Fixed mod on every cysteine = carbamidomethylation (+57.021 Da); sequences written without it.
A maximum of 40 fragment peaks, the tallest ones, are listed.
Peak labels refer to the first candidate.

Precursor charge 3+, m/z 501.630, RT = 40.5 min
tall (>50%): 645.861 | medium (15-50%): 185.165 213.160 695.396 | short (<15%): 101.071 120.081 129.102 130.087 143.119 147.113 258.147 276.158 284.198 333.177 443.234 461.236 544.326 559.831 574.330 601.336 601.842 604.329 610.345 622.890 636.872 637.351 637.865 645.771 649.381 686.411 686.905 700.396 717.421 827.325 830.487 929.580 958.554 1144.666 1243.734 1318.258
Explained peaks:
645.861 y11²⁺
185.165 a2
695.396 y12²⁺
213.160 b2
610.345 y10²⁺
147.113 y1
333.177 y3
637.351 y11-NH3²⁺
461.236 y4
129.102 y1-H2O
276.158 y2
130.087 y1-NH3
101.071 imm Q
601.842 y10-H2O²⁺ 13C
258.147 y2-H2O
120.081 imm F
284.198 b3
601.336 y10-H2O²⁺
Call: LVATFRQILQGEK
Confidence in the match: secure
Modified residues: none | Calculated monoisotopic mass: 1501.8617 Da | Matched intensity: 81% | Bond coverage: 7 of 12 | Protein: Signal transducer and activator of transcription 6 (STAT6, P42226) | Measured neutral mass: 1501.868 Da | Order taken from the database: T4-L9

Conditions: Derived from Homo sapiens. Proteolytic enzyme: trypsin. Dissociation method: HCD.